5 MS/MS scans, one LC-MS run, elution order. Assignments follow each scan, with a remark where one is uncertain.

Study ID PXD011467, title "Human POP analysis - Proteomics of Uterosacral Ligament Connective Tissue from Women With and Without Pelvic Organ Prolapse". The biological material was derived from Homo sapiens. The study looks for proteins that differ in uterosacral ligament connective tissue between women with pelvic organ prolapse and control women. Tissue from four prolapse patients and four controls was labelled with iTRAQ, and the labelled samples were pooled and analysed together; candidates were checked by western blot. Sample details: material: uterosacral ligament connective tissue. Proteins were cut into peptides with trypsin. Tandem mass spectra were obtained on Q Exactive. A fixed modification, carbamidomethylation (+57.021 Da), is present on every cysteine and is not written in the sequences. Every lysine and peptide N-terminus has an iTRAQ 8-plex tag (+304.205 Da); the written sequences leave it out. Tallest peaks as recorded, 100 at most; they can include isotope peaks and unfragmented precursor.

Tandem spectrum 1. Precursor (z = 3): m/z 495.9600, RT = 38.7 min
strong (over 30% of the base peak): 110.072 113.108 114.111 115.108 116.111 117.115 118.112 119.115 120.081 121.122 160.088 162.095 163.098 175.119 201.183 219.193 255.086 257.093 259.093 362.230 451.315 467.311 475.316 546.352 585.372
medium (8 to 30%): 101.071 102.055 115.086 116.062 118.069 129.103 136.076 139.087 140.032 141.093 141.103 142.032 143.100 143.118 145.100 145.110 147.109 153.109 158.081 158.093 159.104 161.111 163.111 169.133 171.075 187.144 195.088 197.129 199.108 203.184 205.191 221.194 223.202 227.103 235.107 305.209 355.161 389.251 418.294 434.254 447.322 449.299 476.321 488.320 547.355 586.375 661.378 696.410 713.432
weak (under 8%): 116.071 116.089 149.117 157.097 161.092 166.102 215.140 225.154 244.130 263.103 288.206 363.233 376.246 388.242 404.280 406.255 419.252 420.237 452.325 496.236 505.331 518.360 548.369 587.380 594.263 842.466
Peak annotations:
Q immonium	101.071
E immonium	102.055
tag reporter	113.108
tag reporter	114.111
tag reporter	115.108
tag reporter	116.111
tag reporter	117.115
tag reporter	118.112
tag reporter	119.115
tag reporter	121.122
y1-NH3+	158.093
y1+	175.119
y2+	288.206
internal PEQ	355.161
b1+	362.230
b1+ isotope	363.233
y3+	389.251
a2+	447.322
b2+	475.316
b2+ isotope	476.321
y4+	488.320
a3+	518.360
b3+	546.352
b3+ isotope	547.355
y5+	585.372
y5+ isotope	586.375
y5+ 2nd isotope	587.380
y6-NH3+	696.410
y6+	713.432
y7+	842.466
Proposed sequence: GLAPEQPVTLR selected as M+1
Estimated confidence: secure
Runners-up: nothing close

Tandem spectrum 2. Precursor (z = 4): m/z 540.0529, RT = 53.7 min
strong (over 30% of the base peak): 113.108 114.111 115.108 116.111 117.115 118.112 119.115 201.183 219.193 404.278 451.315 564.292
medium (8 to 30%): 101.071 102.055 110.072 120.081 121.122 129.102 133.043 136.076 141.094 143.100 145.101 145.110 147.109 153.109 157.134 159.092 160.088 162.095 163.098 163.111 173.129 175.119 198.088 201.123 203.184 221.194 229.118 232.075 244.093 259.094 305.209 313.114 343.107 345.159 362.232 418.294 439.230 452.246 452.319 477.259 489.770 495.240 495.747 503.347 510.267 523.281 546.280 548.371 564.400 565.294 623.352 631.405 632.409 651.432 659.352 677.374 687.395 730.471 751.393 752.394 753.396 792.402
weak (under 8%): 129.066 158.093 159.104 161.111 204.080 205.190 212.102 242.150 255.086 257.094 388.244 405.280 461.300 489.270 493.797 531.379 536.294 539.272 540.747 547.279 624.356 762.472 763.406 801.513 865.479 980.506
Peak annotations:
Q immonium	101.071
tag reporter	113.108
tag reporter	114.111
tag reporter	115.108
tag reporter	116.111
tag reporter	117.115
tag reporter	118.112
tag reporter	119.115
tag reporter	121.122
C(cam) immonium	133.043
intact tag	305.209
internal CAL	345.159
b1+	362.232
y1+	451.315
y1+ isotope	452.319
b2+	477.259
a3+	536.294
b3-H2O+	546.280
b3-H2O+ isotope	547.279
b3+	564.292
y2+	564.400
b3+ isotope	565.294
y3+	651.432
b4+	677.374
b5+	792.402
Proposed sequence: GDSIDQCALIQSIK selected as M+1
Estimated confidence: secure
Runners-up: nothing close

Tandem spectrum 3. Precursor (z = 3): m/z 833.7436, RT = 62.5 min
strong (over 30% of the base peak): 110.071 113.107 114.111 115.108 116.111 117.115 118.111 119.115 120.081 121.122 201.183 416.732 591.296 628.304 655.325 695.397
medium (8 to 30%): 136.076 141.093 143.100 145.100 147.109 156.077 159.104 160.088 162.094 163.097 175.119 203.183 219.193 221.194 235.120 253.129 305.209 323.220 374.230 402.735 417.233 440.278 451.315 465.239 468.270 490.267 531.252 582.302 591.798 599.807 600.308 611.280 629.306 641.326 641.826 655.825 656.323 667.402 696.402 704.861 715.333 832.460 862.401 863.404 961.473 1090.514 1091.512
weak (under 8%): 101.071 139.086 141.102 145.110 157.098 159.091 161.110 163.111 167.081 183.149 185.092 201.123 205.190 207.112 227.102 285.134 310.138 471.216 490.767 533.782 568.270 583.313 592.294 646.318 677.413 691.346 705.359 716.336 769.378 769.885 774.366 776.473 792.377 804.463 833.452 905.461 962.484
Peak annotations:
Q immonium	101.071
H immonium	110.071
tag reporter	113.107
tag reporter	114.111
tag reporter	115.108
tag reporter	116.111
tag reporter	117.115
tag reporter	118.111
tag reporter	119.115
tag reporter	121.122
Y immonium	136.076
internal SP-CO	157.098
internal SP-H2O	167.081
y1+	175.119
internal SP	185.092
internal HF	285.134
intact tag	305.209
b5++	416.732
b5++ isotope	417.233
a1+	440.278
b1+	468.270
b6++	490.267
b6++ isotope	490.767
y5+	531.252
b7++	533.782
b8++	591.296
b8++ isotope	591.798
y6-NH3+	611.280
y6+	628.304
y6+ isotope	629.306
b9-H2O++	646.318
b9++	655.325
b9++ isotope	655.825
b9++ 2nd isotope	656.323
a4+	667.402
b4+	695.397
b4+ isotope	696.402
b10++	704.861
b10++ isotope	705.359
y7+	715.333
y7+ isotope	716.336
b11++	769.378
b11++ isotope	769.885
y8+	862.401
y8+ isotope	863.404
y9+	961.473
y9+ isotope	962.484
y10+	1090.514
y10+ isotope	1091.512
Proposed sequence: YGGLHFSDQVEVFSPPGSDR selected as M+1
Estimated confidence: secure
Runners-up: nothing close

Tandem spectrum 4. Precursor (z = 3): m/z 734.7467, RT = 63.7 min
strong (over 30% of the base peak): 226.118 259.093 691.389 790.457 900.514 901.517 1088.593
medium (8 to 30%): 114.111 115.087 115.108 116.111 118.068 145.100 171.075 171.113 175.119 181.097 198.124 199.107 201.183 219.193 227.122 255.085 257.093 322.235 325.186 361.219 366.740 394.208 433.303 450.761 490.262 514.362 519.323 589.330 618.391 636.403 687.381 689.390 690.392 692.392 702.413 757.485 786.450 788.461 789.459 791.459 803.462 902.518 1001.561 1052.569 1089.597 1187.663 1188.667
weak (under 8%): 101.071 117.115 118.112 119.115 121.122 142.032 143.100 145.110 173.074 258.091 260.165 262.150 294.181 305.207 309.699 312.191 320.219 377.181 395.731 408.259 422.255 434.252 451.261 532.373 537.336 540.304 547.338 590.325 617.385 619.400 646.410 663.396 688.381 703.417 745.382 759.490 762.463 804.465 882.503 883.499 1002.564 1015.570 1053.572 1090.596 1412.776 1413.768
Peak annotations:
Q immonium	101.071
tag reporter	114.111
tag reporter	115.108
tag reporter	116.111
tag reporter	117.115
tag reporter	118.112
tag reporter	119.115
tag reporter	121.122
y1+	175.119
y3++	181.097
b1+	434.252
b2+	547.338
b3+	646.410
y7+	745.382
b4+	759.490
Proposed sequence: EIVLTQSPATLSLSPGER
Estimated confidence: favoured
Runners-up: nothing close

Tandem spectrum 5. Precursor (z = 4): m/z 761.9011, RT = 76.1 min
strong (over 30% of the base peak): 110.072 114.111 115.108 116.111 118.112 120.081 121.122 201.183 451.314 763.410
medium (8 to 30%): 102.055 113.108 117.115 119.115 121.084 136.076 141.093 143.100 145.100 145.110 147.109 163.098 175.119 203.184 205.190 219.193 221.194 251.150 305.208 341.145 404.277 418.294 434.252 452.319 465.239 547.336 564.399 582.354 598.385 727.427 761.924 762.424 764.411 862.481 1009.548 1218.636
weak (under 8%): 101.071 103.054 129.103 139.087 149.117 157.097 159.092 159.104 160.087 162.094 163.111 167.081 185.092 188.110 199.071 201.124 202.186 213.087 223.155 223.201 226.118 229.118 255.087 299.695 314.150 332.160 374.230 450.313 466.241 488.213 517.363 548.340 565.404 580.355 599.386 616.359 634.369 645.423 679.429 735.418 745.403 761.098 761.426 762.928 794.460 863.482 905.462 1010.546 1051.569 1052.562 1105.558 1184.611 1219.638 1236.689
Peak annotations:
Q immonium	101.071
E immonium	102.055
H immonium	110.072
tag reporter	113.108
tag reporter	114.111
tag reporter	115.108
tag reporter	116.111
tag reporter	117.115
tag reporter	118.112
tag reporter	119.115
tag reporter	121.122
y2++	299.695
internal PDQ	341.145
b1+	434.252
y1+	451.314
y1+ isotope	452.319
internal FPDQ	488.213
b2+	547.336
b2+ isotope	548.340
y2+	598.385
y2+ isotope	599.386
b3-H2O+	616.359
b3+	634.369
y3+	727.427
b4-H2O+	745.403
b5+	862.481
b5+ isotope	863.482
b6+	1009.548
b6+ isotope	1010.546
y8+	1184.611
Proposed sequence: EISEVFPDQFIHLGGDEVEFK selected as M+1
Estimated confidence: probable
Runners-up: nothing close